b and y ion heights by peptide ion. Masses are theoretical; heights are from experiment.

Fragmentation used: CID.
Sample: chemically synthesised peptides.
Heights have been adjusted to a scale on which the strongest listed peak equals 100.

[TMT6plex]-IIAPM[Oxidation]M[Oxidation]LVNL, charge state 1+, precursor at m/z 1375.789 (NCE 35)
456.3383 18 b2
527.3754 56 b3
605.3327 3 y5
624.4282 5 b4
752.3681 1 y6
771.4636 10 b5
849.4209 86 y7
918.4990 14 b6
920.4580 35 y8
1031.5831 40 b7
1033.5420 19 y9
1130.6515 100 b8
1244.6945 76 b9

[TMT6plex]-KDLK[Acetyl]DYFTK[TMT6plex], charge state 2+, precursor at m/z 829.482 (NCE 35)
376.2757 19 y1
473.2921 43 b2
477.3234 13 y2
586.3762 5 b3
593.3395 1 y7²⁺
624.3918 19 y3
641.8477 17 b8²⁺
756.4817 12 b4
787.4551 100 y4
871.5087 84 b5
902.4821 13 y5
1034.5720 9 b6
1072.5876 6 y6
1181.6404 10 b7
1185.6718 41 y7
1282.6881 9 b8
1300.6986 5 y8

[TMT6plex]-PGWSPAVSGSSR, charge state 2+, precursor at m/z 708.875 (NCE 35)
262.1510 2 y2
327.2230 2 b1
332.1747 2 y7²⁺
380.7010 2 y8²⁺
384.2444 29 b2
406.2045 7 y4
424.2170 2 y9²⁺
493.2365 29 y5
545.7675 4 y11²⁺
570.3237 71 b3
592.3049 13 y6
657.3558 87 b4
663.3420 20 y7
760.3948 96 y8
825.4457 49 b6
847.4268 100 y9
924.5141 69 b7
1011.5461 22 b8
1033.5061 31 y10
1068.5675 9 b9
1090.5276 24 y11
1155.5996 9 b10
1242.6316 38 b11